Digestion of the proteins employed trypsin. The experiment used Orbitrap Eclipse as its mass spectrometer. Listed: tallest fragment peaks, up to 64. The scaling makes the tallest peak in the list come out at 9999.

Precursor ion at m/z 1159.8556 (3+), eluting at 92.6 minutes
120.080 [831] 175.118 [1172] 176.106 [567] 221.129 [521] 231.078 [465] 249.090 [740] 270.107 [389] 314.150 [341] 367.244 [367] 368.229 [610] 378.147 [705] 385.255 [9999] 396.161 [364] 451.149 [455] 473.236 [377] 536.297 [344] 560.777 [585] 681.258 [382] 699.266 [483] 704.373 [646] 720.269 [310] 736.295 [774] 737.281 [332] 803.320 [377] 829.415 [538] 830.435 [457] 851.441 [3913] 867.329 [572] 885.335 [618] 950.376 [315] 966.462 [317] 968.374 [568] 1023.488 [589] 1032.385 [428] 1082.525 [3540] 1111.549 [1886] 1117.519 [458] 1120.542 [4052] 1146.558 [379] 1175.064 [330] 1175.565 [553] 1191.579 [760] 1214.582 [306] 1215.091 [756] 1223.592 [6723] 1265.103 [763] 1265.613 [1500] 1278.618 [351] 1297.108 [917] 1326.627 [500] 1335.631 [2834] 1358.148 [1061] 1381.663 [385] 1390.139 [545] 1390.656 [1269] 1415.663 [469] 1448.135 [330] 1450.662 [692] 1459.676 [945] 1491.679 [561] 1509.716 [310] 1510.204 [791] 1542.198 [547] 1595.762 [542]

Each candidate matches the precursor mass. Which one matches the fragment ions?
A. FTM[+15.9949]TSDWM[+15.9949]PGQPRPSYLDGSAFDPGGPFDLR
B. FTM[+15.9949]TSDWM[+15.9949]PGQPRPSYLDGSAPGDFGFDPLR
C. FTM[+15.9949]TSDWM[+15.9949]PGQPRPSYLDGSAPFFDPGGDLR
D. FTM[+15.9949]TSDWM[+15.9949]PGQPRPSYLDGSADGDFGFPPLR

The answer is B.

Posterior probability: 0.99
Peak labels: 120.080: imm F | 175.118: y_1 | 221.129: a_2 | 231.078: TM[+15.9949]-H2O internal | 249.090: TM[+15.9949] internal | 270.107: PGD internal | 367.244: y_3-H2O | 368.229: y_3-NH3 | 378.147: b_3-H2O | 385.255: y_3 | 396.161: b_3 | 451.149: M[+15.9949]TSD internal | 473.236: FDPL internal | 536.297: PGQPR internal | 560.777: y_10 2+ | 681.258: b_6-H2O | 699.266: b_6 | 704.373: y_6 | 851.441: y_7 | 867.329: b_7-H2O | 885.335: b_7 | 966.462: y_8 | 1023.488: y_9 | 1032.385: b_8 | 1082.525: y_20 2+ | 1120.542: y_10 | 1146.558: y_21 2+ | 1175.064: y_22 2+ | 1175.565: y_22 2+ iso1 | 1191.579: y_11 | 1214.582: y_23-H2O 2+ | 1215.091: y_23-NH3 2+ | 1223.592: y_23 2+ | 1265.103: y_24-CH4SO 2+ | 1265.613: y_24-CH4SO 2+ iso1 | 1278.618: y_12 | 1297.108: y_24 2+ | 1335.631: y_13 | 1358.148: y_25-CH4SO 2+ | 1390.139: y_25 2+ | 1450.662: y_14